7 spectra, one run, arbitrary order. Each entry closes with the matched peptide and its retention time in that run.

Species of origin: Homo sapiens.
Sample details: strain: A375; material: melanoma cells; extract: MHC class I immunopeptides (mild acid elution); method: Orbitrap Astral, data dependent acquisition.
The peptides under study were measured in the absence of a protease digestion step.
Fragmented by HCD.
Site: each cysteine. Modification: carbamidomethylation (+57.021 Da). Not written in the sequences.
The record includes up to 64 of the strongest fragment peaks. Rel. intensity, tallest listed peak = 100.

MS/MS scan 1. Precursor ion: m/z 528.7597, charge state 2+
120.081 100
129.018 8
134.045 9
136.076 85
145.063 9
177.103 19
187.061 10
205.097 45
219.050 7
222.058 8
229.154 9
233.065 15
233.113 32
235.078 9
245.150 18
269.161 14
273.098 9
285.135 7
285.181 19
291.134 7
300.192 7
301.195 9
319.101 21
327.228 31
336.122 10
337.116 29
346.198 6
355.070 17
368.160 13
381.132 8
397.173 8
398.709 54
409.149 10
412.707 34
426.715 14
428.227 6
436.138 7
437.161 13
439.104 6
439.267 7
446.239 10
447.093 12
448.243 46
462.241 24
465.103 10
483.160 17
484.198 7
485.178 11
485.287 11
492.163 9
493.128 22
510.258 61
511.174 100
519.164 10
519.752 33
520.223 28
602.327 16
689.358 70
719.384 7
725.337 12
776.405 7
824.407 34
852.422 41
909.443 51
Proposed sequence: FGYSNRVVD
Estimated probability: 0.99
Ion assignments: {"120.081": "immonium F", "134.045": "y1", "136.076": "immonium Y", "177.103": "a2", "205.097": "b2", "233.113": "y2", "368.160": "b3", "412.707": "b7++", "426.715": "y7++", "462.241": "b8++", "519.752": "precursor-H2O++", "602.327": "y5", "689.358": "y6", "725.337": "b6", "824.407": "b7", "852.422": "y7", "909.443": "y8"}
RT: 13.5 min

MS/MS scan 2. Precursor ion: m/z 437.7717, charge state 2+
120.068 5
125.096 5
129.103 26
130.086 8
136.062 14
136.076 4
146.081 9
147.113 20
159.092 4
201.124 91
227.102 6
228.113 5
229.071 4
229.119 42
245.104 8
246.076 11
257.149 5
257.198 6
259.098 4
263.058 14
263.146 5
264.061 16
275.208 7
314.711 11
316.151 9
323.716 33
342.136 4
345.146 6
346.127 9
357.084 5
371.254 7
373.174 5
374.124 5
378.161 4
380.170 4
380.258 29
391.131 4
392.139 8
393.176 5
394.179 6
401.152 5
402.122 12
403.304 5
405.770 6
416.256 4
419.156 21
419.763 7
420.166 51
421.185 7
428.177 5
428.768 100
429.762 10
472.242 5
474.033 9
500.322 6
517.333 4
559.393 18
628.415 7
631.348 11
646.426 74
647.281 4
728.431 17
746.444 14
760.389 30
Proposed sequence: DLSGVKKK
Estimated probability: 0.99
Ion assignments: {"129.103": "y1-H2O", "130.086": "y1-NH3", "147.113": "y1", "201.124": "a2", "229.119": "b2", "257.198": "y2-H2O", "275.208": "y2", "314.711": "y6-H2O++", "316.151": "b3", "323.716": "y6++", "371.254": "y7-H2O++", "373.174": "b4", "380.258": "y7++", "403.304": "y3", "428.768": "precursor-H2O++", "472.242": "b5", "559.393": "y5", "628.415": "y6-H2O", "646.426": "y6", "728.431": "b7"}
RT: 11.7 min

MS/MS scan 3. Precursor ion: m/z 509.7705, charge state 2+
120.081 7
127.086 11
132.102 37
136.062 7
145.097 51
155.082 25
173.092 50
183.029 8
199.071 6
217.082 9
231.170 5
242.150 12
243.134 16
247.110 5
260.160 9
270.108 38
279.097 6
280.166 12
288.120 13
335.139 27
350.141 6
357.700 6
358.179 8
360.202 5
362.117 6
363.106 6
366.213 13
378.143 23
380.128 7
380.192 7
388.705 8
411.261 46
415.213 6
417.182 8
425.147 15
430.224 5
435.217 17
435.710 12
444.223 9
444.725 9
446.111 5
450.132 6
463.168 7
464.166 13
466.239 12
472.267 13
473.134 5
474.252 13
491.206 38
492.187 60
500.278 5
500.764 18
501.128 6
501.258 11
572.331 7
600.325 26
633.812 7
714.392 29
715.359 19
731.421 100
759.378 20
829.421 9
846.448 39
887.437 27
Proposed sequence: ATDPRFAQL
Estimated probability: 0.99
Ion assignments: {"120.081": "immonium F", "132.102": "y1", "145.097": "a2", "155.082": "b2-H2O", "173.092": "b2", "199.071": "internal TD-H2O", "217.082": "internal TD", "242.150": "y2-H2O", "243.134": "y2-NH3", "260.160": "y2", "270.108": "b3-H2O", "288.120": "b3", "357.700": "y6-NH3++", "366.213": "y6++", "380.192": "b7++", "415.213": "y7-NH3++", "435.217": "b8-H2O++", "435.710": "b8-NH3++", "444.223": "b8++", "444.725": "b8++ M+1", "472.267": "internal PRFA", "474.252": "y8++", "500.764": "precursor-H2O++", "501.258": "precursor-NH3++", "600.325": "internal PRFAQ", "714.392": "y6-NH3", "731.421": "y6", "759.378": "b7", "829.421": "y7-NH3", "846.448": "y7", "887.437": "b8"}
RT: 18.6 min

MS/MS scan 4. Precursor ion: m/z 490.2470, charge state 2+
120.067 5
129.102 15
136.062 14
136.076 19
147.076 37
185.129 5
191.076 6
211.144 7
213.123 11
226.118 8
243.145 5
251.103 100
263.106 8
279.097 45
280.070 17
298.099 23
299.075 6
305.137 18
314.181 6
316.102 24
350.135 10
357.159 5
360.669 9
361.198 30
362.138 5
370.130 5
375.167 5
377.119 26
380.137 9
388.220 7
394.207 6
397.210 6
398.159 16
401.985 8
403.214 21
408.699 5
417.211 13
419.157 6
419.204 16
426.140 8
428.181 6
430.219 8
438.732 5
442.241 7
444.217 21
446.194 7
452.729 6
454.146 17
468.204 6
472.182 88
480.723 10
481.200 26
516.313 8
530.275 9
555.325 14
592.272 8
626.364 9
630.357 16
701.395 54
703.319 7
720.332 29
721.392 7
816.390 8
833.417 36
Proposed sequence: DYANKQLAG
Estimated probability: 0.99
Ion assignments: {"136.076": "immonium Y", "147.076": "y2", "185.129": "internal LA", "243.145": "internal NK", "251.103": "a2", "279.097": "b2", "314.181": "internal ANK", "350.135": "b3", "360.669": "b6++", "388.220": "y4", "408.699": "b7-NH3++", "417.211": "b7++", "442.241": "internal ANKQ", "444.217": "b8-NH3++", "452.729": "b8++", "516.313": "y5", "592.272": "b5", "630.357": "y6", "701.395": "y7", "720.332": "b6", "816.390": "b7-NH3", "833.417": "b7"}
RT: 9.3 min

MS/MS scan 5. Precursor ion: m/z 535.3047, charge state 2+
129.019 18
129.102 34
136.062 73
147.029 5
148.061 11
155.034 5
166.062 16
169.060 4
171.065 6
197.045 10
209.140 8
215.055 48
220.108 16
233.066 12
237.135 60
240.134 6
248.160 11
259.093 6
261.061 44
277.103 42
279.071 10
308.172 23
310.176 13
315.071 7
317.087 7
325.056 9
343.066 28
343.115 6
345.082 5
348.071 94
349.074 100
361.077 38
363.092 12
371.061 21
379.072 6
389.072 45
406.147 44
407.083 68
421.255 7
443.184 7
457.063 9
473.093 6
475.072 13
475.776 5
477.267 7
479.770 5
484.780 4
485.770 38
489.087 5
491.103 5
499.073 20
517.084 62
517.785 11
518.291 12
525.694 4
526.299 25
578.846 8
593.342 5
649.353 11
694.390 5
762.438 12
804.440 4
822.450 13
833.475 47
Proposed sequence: VHAITATQKT
Estimated probability: 0.99
Ion assignments: {"209.140": "a2", "237.135": "b2", "248.160": "y2", "308.172": "b3", "421.255": "b4", "475.776": "b9++", "477.267": "y4", "485.770": "y9++", "526.299": "precursor-H2O++", "593.342": "b6", "649.353": "y6", "694.390": "b7", "762.438": "y7", "804.440": "b8-H2O", "822.450": "b8", "833.475": "y8"}
RT: 7.5 min

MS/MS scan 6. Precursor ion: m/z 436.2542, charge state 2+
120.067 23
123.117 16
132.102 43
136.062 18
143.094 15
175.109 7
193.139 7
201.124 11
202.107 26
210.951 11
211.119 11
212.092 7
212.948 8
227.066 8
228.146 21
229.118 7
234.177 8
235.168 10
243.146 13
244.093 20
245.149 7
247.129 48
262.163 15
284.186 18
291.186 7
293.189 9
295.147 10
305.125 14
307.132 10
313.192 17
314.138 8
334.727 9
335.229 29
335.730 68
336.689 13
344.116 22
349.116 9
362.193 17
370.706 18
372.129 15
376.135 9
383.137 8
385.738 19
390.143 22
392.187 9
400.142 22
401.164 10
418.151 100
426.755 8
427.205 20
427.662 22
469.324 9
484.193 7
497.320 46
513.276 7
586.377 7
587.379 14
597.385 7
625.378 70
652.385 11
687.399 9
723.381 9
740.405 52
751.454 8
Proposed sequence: ARLGVQDL
Estimated probability: 0.95
Ion assignments: {"132.102": "y1", "211.119": "b2-NH3", "228.146": "b2", "229.118": "y2-H2O", "247.129": "y2", "313.192": "b6++", "362.193": "b7-NH3++", "370.706": "b7++", "469.324": "a5", "497.320": "b5", "597.385": "a6", "625.378": "b6", "723.381": "b7-NH3", "740.405": "b7"}
RT: 18.1 min

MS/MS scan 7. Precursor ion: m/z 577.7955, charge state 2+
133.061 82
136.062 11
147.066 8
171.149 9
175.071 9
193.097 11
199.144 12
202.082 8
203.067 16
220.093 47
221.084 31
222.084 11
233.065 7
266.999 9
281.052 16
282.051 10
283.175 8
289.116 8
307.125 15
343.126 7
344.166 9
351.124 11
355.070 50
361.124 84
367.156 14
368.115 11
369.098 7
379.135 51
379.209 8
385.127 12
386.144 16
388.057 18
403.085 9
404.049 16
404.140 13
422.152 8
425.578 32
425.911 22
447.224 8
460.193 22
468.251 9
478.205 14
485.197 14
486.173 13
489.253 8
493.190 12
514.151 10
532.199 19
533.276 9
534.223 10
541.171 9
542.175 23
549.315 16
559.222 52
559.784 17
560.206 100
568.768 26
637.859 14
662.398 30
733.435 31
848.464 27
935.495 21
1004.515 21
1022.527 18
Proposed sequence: LQHGLLADSSN
Estimated probability: 0.99
Ion assignments: {"133.061": "y1", "202.082": "y2-H2O", "203.067": "y2-NH3", "220.093": "y2", "289.116": "y3-H2O", "307.125": "y3", "379.209": "b3", "404.140": "y4-H2O", "422.152": "y4", "468.251": "b9++", "493.190": "y5", "549.315": "b5", "662.398": "b6", "733.435": "b7", "848.464": "b8", "935.495": "b9", "1004.515": "b10-H2O", "1022.527": "b10"}
RT: 12.7 min